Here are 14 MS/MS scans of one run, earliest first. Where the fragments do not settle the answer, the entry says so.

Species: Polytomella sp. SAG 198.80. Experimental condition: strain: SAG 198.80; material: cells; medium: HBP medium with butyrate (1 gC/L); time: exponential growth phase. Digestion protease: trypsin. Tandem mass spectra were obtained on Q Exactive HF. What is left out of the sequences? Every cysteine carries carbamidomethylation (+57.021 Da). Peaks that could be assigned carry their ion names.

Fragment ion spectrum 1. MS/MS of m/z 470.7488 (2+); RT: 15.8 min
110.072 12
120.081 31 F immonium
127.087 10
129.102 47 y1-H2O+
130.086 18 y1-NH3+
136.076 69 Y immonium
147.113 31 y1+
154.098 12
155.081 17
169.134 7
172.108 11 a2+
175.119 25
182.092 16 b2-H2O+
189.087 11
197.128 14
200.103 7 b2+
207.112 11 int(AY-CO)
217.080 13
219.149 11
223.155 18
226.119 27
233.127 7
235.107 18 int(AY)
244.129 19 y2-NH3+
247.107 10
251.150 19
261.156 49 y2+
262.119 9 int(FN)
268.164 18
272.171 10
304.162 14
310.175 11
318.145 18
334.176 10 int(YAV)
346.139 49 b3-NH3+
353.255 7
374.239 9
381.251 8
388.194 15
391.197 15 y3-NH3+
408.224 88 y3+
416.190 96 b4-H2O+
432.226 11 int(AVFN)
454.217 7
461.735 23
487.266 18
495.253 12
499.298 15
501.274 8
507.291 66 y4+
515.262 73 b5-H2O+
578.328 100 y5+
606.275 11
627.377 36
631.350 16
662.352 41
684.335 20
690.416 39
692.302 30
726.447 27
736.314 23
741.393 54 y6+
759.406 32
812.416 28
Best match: QAYAVFNK
Reliability: 99%
PTMs: none; Protein match: Large ribosomal subunit protein uL4 C-terminal domain-containing protein (PPAR00522_LOCUS1635, A0A7S0UQD0); Neutral mass: 939.483 Da

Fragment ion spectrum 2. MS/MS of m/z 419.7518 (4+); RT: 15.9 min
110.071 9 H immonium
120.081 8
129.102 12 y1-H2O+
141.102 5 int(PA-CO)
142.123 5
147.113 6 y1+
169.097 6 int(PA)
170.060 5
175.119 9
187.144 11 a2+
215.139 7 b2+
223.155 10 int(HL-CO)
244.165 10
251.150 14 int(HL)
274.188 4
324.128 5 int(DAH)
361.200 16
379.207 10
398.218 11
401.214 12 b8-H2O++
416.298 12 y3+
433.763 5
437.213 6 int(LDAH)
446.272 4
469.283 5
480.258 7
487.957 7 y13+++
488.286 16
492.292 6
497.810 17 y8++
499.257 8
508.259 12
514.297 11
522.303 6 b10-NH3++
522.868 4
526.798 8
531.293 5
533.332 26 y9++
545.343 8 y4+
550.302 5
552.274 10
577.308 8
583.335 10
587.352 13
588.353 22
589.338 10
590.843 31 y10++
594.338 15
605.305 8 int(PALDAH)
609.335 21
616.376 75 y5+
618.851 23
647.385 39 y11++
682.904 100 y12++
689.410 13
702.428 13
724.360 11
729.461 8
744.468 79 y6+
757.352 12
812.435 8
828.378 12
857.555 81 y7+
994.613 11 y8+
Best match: ITPALDAHLKAELRK
Reliability: 99%
PTMs: none; Protein match: ATP synthase subunit alpha (PPAR00522_LOCUS16928, A0A7S0V9Y1); Neutral mass: 1674.978 Da

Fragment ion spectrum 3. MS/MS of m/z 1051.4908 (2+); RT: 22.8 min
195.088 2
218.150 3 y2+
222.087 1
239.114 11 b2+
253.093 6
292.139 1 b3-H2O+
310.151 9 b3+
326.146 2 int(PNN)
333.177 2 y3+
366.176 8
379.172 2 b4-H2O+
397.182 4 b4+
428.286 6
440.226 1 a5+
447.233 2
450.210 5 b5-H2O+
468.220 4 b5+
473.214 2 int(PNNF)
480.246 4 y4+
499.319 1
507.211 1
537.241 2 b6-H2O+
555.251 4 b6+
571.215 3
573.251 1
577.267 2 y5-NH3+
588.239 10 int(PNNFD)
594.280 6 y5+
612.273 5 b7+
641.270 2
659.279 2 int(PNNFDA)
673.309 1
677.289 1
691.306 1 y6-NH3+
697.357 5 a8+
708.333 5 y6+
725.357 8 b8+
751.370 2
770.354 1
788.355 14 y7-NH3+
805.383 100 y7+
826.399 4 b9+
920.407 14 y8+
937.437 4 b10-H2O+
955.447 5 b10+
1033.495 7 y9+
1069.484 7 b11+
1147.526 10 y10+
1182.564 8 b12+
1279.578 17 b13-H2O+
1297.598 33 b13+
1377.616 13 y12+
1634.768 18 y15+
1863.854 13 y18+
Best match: THASASGLTENLDPNNFDAK
Reliability: 99%
PTMs: none; Protein match: RNA helicase (PPAR00522_LOCUS20516, A0A7S0VIB7); Neutral mass: 2100.967 Da

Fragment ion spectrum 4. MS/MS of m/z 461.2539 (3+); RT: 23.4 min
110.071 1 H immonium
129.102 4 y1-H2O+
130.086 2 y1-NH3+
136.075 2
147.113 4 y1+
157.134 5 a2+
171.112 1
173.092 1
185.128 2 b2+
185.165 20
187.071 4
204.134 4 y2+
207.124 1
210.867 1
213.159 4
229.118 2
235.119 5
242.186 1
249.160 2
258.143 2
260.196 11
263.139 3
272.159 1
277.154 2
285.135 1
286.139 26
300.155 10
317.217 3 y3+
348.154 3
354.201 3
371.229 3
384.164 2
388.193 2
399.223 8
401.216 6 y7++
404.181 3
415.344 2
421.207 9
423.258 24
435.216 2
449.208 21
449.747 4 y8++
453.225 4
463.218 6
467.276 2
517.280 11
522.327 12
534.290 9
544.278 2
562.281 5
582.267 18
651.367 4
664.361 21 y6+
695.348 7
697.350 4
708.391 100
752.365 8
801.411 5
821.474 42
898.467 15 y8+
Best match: LAEVAPHFAEIGK
Reliability: 90%
PTMs: none; Protein match: 4Fe-4S Mo/W bis-MGD-type domain-containing protein (PPAR00522_LOCUS2517, A0A7S0YAQ0); Neutral mass: 1380.740 Da

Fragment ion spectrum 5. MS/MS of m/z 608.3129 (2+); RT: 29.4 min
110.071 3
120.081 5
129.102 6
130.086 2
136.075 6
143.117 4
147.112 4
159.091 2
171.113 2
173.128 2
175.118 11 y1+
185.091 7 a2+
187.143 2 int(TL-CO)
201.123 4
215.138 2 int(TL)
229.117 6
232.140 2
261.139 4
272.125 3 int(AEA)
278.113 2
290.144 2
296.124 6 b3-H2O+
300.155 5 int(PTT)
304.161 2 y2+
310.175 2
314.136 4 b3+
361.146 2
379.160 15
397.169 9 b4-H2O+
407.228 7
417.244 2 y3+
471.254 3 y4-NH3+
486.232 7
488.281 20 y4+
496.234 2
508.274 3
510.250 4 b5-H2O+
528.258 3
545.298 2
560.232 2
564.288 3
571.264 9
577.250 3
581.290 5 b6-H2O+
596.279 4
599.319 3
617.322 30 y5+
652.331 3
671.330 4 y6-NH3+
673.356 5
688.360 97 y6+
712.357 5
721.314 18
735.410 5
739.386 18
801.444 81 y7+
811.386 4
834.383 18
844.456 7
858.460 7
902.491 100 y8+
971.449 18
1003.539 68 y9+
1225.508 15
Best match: DPTTLAEAIER
Reliability: 99%
PTMs: none; Protein match: 3-dehydroquinate synthase, chloroplastic (PPAR00522_LOCUS8480, A0A7S0UXJ1); Neutral mass: 1214.611 Da

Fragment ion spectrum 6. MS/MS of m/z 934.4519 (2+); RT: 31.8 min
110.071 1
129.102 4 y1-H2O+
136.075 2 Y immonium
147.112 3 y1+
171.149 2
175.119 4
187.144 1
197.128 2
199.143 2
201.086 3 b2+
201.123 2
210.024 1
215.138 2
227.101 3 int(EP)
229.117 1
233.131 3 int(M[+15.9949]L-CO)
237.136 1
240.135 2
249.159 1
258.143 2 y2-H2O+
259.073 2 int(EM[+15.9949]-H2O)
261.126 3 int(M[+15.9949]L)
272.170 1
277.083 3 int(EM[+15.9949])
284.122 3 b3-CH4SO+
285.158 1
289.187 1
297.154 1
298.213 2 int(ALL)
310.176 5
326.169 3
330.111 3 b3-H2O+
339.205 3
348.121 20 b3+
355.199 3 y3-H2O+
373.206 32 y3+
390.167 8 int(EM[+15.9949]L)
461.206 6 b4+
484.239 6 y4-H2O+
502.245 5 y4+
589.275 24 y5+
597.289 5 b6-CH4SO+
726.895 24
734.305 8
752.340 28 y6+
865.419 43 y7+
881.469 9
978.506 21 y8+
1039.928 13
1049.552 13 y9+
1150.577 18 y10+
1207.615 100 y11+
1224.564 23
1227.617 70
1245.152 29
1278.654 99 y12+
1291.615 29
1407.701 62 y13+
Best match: AEM[+15.9949]LEAGTALLYSEPEK
Reliability: 99%
PTMs: oxidation on M3; Protein match: leucine--tRNA ligase (PPAR00522_LOCUS6220, A0A7S0UUZ6); Neutral mass: 1866.889 Da

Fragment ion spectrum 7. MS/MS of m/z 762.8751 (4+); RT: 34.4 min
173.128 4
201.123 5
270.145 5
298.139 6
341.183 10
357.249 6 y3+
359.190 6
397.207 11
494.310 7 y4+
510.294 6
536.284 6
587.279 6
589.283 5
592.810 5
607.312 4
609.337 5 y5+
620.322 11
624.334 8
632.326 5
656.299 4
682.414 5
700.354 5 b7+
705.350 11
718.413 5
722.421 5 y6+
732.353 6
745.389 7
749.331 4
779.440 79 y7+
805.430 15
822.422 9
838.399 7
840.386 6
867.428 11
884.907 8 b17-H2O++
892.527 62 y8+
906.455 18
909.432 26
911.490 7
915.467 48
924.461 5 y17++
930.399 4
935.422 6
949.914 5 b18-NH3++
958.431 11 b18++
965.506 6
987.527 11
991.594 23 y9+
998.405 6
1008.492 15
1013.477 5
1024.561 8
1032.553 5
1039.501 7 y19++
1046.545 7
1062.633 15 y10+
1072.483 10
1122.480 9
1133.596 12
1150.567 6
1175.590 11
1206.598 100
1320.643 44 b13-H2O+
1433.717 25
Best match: IGTAEVESALTEHNSCSEAAVIGIDHPIK
Reliability: 90%
PTMs: only the fixed ones; Protein match: Acetyl-coenzyme A synthetase (PPAR00522_LOCUS11893, A0A6U0VSC6); Neutral mass: 3047.471 Da

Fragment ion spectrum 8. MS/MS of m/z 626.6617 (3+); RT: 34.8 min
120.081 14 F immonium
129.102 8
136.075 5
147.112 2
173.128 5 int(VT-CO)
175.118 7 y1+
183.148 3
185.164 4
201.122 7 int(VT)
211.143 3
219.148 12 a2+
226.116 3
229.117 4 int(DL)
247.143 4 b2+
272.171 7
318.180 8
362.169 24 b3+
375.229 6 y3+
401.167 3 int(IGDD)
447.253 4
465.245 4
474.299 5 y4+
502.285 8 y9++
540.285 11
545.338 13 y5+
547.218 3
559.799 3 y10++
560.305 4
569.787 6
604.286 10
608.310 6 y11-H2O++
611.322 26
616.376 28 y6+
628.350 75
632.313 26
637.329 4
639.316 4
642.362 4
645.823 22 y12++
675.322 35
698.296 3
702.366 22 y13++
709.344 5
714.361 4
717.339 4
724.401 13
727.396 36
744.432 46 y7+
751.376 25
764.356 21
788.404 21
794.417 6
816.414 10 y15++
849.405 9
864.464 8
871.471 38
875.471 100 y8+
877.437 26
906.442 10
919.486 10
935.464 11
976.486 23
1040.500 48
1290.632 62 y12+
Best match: FVDLIGDDKMQAAVTVR
Reliability: 99%
PTMs: none; Protein match: RNA helicase (PPAR00522_LOCUS5932, A0A7S0UVH6); Neutral mass: 1876.963 Da

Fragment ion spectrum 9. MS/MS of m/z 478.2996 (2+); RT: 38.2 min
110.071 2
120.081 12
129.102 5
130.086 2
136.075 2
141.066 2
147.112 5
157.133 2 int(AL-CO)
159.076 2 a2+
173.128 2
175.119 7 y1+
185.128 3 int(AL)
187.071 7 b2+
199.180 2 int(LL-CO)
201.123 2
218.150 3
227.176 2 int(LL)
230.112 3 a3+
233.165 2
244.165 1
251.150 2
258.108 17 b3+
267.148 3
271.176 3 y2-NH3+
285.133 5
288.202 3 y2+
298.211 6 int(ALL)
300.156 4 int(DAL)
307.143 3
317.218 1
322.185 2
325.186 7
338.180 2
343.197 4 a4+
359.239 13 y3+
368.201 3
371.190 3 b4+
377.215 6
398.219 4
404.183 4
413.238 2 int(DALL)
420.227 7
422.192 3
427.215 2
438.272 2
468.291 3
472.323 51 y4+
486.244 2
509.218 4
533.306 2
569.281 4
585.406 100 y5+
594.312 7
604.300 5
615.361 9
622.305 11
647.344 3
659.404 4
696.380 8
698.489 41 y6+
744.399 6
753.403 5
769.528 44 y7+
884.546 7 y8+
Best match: ADALLIALR
Reliability: 99%
PTMs: none; Protein match: DUF155 domain-containing protein (PPAR00522_LOCUS354, A0A7S0UN55); Neutral mass: 954.585 Da

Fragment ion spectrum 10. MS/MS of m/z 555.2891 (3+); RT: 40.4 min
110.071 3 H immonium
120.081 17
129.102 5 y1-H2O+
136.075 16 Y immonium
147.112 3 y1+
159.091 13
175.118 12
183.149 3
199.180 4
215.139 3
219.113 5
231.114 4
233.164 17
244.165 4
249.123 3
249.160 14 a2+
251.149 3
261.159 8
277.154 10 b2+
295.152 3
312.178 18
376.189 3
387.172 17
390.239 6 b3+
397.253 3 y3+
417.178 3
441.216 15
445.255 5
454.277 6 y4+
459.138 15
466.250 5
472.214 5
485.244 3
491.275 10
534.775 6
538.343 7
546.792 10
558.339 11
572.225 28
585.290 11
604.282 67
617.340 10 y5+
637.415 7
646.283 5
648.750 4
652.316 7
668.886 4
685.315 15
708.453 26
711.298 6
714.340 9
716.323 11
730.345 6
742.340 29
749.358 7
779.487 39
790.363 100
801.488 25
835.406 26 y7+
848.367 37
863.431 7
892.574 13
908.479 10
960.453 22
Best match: IYIIYYSMYGHIK
Reliability: 90%
PTMs: none; Protein match: NAD(P)H dehydrogenase (quinone) (PPAR00522_LOCUS15298, A0A7S0V6V8); Neutral mass: 1662.845 Da

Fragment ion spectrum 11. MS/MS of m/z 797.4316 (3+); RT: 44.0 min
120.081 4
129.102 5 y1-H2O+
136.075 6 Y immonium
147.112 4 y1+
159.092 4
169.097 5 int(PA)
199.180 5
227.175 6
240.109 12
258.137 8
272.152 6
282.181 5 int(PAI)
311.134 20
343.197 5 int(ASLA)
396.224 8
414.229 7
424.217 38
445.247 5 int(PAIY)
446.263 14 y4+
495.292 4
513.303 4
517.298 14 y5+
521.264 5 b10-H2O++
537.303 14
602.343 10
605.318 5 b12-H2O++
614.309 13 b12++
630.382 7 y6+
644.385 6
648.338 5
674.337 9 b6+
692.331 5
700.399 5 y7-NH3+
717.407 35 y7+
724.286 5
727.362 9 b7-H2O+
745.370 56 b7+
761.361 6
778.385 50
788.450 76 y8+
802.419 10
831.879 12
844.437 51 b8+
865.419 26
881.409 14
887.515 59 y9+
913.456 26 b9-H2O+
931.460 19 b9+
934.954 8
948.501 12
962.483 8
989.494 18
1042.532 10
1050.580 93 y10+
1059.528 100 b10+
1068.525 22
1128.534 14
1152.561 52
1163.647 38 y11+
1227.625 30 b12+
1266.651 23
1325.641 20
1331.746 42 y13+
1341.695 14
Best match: KELDSTAVSQPAIYVASLAAVEK
Reliability: 99%
PTMs: none; Protein match: Malonyl-CoA:ACP transacylase (MAT) domain-containing protein (PPAR00522_LOCUS7849, A0A6U0V705); Neutral mass: 2389.273 Da

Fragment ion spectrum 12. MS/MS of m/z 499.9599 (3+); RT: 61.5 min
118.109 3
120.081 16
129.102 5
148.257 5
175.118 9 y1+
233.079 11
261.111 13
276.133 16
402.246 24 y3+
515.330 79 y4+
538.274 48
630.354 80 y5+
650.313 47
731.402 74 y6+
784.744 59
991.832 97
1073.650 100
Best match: QELIAVLTDLVQR
Reliability: 90%
PTMs: none; Protein match: Tryptophan--tRNA ligase, cytoplasmic (PPAR00522_LOCUS8637, A0A7S0YEQ1); Neutral mass: 1496.858 Da

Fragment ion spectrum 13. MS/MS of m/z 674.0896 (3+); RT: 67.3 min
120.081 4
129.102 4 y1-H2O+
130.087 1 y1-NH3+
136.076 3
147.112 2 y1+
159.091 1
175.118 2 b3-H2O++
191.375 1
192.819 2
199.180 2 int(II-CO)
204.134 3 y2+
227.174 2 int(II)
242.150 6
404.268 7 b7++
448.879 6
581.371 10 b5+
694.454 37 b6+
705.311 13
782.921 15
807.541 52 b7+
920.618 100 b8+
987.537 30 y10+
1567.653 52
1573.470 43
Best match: IRPTIILLIGQATAELLGK
Reliability: 90%
PTMs: none; Protein match: Solanesyl diphosphate synthase (PPAR00522_LOCUS5736, A0A7S0YGP5); Neutral mass: 2019.247 Da

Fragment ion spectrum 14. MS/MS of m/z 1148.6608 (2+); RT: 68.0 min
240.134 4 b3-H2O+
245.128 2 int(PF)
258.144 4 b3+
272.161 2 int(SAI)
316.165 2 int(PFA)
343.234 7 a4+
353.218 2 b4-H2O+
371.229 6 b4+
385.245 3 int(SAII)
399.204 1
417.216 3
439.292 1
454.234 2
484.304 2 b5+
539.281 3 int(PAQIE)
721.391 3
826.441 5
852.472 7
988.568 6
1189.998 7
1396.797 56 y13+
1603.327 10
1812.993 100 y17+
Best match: VSAIIPFATPAQIESLIVEAVK
Reliability: 60%
Runners-up: other (40%)
Neutral mass: 2295.307 Da